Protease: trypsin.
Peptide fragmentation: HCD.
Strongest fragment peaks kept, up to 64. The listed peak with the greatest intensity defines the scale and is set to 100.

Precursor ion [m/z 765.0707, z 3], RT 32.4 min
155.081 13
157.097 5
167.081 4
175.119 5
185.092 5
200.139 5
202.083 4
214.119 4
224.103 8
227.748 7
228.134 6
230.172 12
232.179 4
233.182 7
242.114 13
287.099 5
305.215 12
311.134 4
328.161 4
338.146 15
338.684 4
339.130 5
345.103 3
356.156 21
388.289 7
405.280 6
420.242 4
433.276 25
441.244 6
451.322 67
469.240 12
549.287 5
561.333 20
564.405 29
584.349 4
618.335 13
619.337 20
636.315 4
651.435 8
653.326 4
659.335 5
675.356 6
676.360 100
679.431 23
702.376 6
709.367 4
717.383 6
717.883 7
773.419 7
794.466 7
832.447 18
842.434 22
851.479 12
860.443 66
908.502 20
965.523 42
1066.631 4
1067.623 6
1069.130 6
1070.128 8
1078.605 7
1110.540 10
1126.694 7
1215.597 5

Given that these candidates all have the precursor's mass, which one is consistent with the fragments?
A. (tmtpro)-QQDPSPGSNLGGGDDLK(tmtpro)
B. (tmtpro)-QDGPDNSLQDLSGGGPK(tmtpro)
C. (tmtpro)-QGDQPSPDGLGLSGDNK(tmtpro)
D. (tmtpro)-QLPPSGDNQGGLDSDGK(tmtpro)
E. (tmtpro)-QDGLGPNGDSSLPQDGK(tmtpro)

It is A, (tmtpro)-QQDPSPGSNLGGGDDLK(tmtpro).

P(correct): 0.99
What each peak is: 155.081 = int(PG), 157.097 = int(PS-CO), 167.081 = int(PS-H2O), 185.092 = int(PS), 200.139 = int(NL-CO), 202.083 = int(SN), 224.103 = int(SPG-H2O), 228.134 = int(NL), 242.114 = int(SPG), 287.099 = int(GGGD), 305.215 = intact tag, 345.103 = int(GGDD), 356.156 = int(PGSN), 405.280 = a1, 433.276 = b1, 451.322 = y1, 469.240 = int(PGSNL), 561.333 = b2, 564.405 = y2, 659.335 = b3-NH3, 676.360 = b3, 679.431 = y3, 717.383 = y12^2, 717.883 = y12^2 isotope, 773.419 = b4, 794.466 = y4, 832.447 = a5, 842.434 = b5-H2O, 851.479 = y5, 860.443 = b5, 908.502 = y6, 965.523 = y7, 1078.605 = y8, 1215.597 = b9